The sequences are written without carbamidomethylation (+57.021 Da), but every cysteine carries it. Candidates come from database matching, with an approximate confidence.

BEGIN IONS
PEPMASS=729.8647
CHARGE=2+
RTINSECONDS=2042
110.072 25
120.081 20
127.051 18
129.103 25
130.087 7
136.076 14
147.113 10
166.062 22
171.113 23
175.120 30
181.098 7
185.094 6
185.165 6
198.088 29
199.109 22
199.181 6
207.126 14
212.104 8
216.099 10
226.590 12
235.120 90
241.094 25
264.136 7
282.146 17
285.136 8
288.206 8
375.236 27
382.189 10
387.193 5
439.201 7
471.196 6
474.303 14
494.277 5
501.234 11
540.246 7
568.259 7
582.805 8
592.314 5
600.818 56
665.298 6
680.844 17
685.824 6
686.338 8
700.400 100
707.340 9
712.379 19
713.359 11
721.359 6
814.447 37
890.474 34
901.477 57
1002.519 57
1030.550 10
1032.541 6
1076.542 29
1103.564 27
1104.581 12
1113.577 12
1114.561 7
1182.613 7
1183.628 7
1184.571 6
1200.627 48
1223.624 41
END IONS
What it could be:
1) (carb)-TNPTTSNPEVSIR, good
Mods: carbamylation on the N-terminus | Elemental formula: C59H99N19O24 | Precursor error: +2.6 ppm | Precursor neutral mass: 1457.715 Da
Peaks accounted for: {"171.113": "internal PT-CO", "175.120": "y1", "181.098": "internal PT-H2O", "199.109": "internal PT", "212.104": "internal NP", "241.094": "b2-H2O", "288.206": "y2", "375.236": "y3", "439.201": "b4-H2O", "474.303": "y4", "501.234": "internal PTTSN", "540.246": "b5-H2O", "600.818": "y11²⁺", "700.400": "y6", "721.359": "precursor-NH3²⁺", "814.447": "y7", "901.477": "y8", "1002.519": "y9", "1103.564": "y10", "1182.613": "y11-H2O", "1200.627": "y11"}

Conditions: Species sampled: Arabidopsis thaliana. Enzyme used for proteolysis: trypsin. Run on Orbitrap Exploris 240, fragmented with HCD.